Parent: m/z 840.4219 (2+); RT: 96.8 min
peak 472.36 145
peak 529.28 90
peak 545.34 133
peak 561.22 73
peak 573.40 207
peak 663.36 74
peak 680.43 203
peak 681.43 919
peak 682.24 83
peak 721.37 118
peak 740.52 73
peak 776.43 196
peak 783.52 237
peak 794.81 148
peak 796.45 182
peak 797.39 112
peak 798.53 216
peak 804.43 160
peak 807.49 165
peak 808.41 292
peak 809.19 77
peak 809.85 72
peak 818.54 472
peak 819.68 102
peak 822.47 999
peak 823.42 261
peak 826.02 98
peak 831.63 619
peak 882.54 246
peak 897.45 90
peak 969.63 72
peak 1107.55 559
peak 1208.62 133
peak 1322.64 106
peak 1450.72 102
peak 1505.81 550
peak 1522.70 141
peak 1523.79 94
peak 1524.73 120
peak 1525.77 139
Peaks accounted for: [(798.53, "y6"), (897.45, "y7 +V"), (1107.55, "y9 +PI"), (1208.62, "y10 +T"), (1322.64, "y11 +N"), (472.36, "b3 +(+229.16)-GAN"), (573.40, "b4 +T"), (783.52, "b6 +PI"), (882.54, "b7 +V"), (969.63, "b8 +S"), (1505.81, "b12"), (545.34, "a4"), (831.63, "parent-H2O 2+")]
Sequence: (+229.16)-GANTPIVSC(+57.02)NFDR
Certainty: secure, 99%
Mods: a TMT 6/10/11-plex tag on the N-terminus and carbamidomethylation on C9
Formula: C68[13C]4H115N20[15N]O23S
Bond coverage: 7 of 12
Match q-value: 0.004
Protein: Myoferlin (Myof, Q69ZN7)
Species: Mus musculus
Neutral mass: 1678.829 Da
Termini: one end was not made by the enzyme
Residues whose order the peaks leave open: G1-A2, P5-I6, C9-D12

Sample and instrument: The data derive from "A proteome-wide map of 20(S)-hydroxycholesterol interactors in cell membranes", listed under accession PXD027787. In terms of species, the sample is from Mus musculus. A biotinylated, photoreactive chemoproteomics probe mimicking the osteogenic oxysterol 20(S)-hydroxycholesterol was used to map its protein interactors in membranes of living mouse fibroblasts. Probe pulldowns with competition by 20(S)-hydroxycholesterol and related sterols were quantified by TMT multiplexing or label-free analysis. The sample: strain: NIH3T3; material: cell lysate; extract: biotinylated 20(S)-hydroxycholesterol probe pulldown; method: TMT6plex labelling, real-time search. Enzymatic digestion was performed using trypsin. Fragment ions were generated by CID. Low-resolution MS/MS; allow 0.5 m/z on fragment masses.